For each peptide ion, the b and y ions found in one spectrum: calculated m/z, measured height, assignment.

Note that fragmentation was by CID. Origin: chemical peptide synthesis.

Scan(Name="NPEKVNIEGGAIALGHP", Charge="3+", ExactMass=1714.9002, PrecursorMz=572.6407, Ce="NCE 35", msms={212.1030: (2, "b2"), 212.1212: (2, "y4^2+"), 235.1239: (1, "b4^2+"), 247.6397: (1, "y5^2+"), 253.1295: (2, "y2"), 304.1818: (4, "y6^2+"), 310.1510: (20, "y3"), 341.1456: (1, "b3"), 368.2110: (1, "y8^2+"), 396.7218: (2, "y9^2+"), 398.2216: (3, "b7^2+"), 423.2350: (23, "y4"), 461.2431: (3, "y10^2+"), 462.7429: (23, "b8^2+"), 469.2405: (3, "b4"), 491.2536: (9, "b9^2+"), 494.2722: (61, "y5"), 519.7643: (13, "b10^2+"), 555.2829: (56, "b11^2+"), 607.3562: (22, "y6"), 611.8250: (39, "b12^2+"), 624.3408: (1, "y13^2+"), 647.3435: (22, "b13^2+"), 678.3933: (7, "y7"), 682.3519: (6, "b6"), 688.3882: (5, "y14^2+"), 703.8856: (34, "b14^2+"), 732.3963: (7, "b15^2+"), 735.4148: (12, "y8"), 752.9095: (5, "y15^2+"), 792.4363: (37, "y9"), 795.4359: (6, "b7"), 800.9257: (100, "b16^2+"), 801.4359: (100, "y16^2+"), 921.4789: (4, "y10"), 924.4785: (4, "b8"), 981.5000: (1, "b9"), 1034.5629: (1, "y11"), 1038.5215: (1, "b10"), 1109.5586: (7, "b11"), 1222.6426: (1, "b12"), 1293.6797: (1, "b13")})

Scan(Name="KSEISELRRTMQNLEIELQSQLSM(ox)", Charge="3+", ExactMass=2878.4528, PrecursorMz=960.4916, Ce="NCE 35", msms={345.1768: (1, "b3"), 366.1693: (5, "y3"), 394.2134: (1, "b7^2+"), 458.2609: (1, "b4"), 472.2640: (1, "b8^2+"), 494.2279: (2, "y4"), 545.2930: (1, "b5"), 550.3146: (1, "b9^2+"), 581.2599: (6, "y5"), 666.3586: (3, "b11^2+"), 674.3356: (3, "b6"), 709.3185: (5, "y6"), 730.3879: (6, "b12^2+"), 787.4094: (7, "b13^2+"), 787.4196: (7, "b7"), 822.4026: (7, "y7"), 843.9514: (12, "b14^2+"), 908.4727: (44, "b15^2+"), 943.5208: (14, "b8"), 951.4452: (7, "y8"), 965.0148: (4, "b16^2+"), 1029.5360: (41, "b17^2+"), 1047.0276: (1, "y17^2+"), 1064.5293: (6, "y9"), 1086.0781: (37, "b18^2+"), 1099.6218: (1, "b9"), 1103.5696: (6, "y18^2+"), 1150.1074: (67, "b19^2+"), 1168.0908: (2, "y19^2+"), 1193.5718: (17, "y10"), 1193.6234: (17, "b20^2+"), 1200.6696: (2, "b10"), 1211.6069: (7, "y20^2+"), 1257.6527: (68, "b21^2+"), 1268.1489: (4, "y21^2+"), 1306.6559: (9, "y11"), 1314.1947: (100, "b22^2+"), 1331.7100: (1, "b11"), 1332.6702: (6, "y22^2+"), 1357.7107: (22, "b23^2+"), 1376.1862: (27, "y23^2+"), 1420.6989: (1, "y12"), 1459.7686: (1, "b12"), 1548.7574: (1, "y13"), 1573.8115: (1, "b13"), 1679.7979: (1, "y14"), 1780.8456: (1, "y15")})

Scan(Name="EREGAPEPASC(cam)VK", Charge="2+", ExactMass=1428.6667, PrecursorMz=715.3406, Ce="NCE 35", msms={246.1812: (5, "y2"), 286.1510: (4, "b2"), 320.6561: (1, "b6^2+"), 331.1705: (1, "y6^2+"), 385.1774: (1, "b7^2+"), 406.2119: (10, "y3"), 415.1936: (5, "b3"), 433.7038: (3, "b8^2+"), 444.2182: (2, "y8^2+"), 469.2223: (11, "b9^2+"), 472.2150: (4, "b4"), 479.7368: (1, "y9^2+"), 493.2439: (15, "y4"), 508.2475: (1, "y10^2+"), 512.7383: (4, "b10^2+"), 543.2521: (25, "b5"), 564.2810: (4, "y5"), 592.7537: (7, "b11^2+"), 640.3049: (7, "b6"), 642.2879: (10, "b12^2+"), 650.8193: (77, "y12^2+"), 661.3338: (100, "y6"), 769.3475: (95, "b7"), 790.3763: (7, "y7"), 866.4003: (3, "b8"), 887.4291: (40, "y8"), 937.4374: (23, "b9"), 958.4662: (4, "y9"), 1015.4877: (12, "y10"), 1024.4694: (11, "b10"), 1144.5303: (10, "y11"), 1184.5001: (17, "b11"), 1283.5685: (31, "b12"), 1300.6315: (1, "y12")})

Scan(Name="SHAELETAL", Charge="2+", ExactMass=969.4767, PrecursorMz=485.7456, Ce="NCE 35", msms={203.1390: (9, "y2"), 213.0926: (1, "b4^2+"), 225.0982: (1, "b2"), 269.6346: (1, "b5^2+"), 296.1353: (1, "b3"), 304.1867: (9, "y3"), 334.1559: (1, "b6^2+"), 384.6798: (3, "b7^2+"), 420.1983: (100, "b8^2+"), 425.1779: (2, "b4"), 433.2293: (4, "y4"), 442.2296: (1, "y8^2+"), 538.2620: (6, "b5"), 546.3134: (1, "y5"), 667.3046: (19, "b6"), 675.3560: (1, "y6"), 746.3931: (1, "y7"), 768.3522: (19, "b7"), 839.3893: (56, "b8")})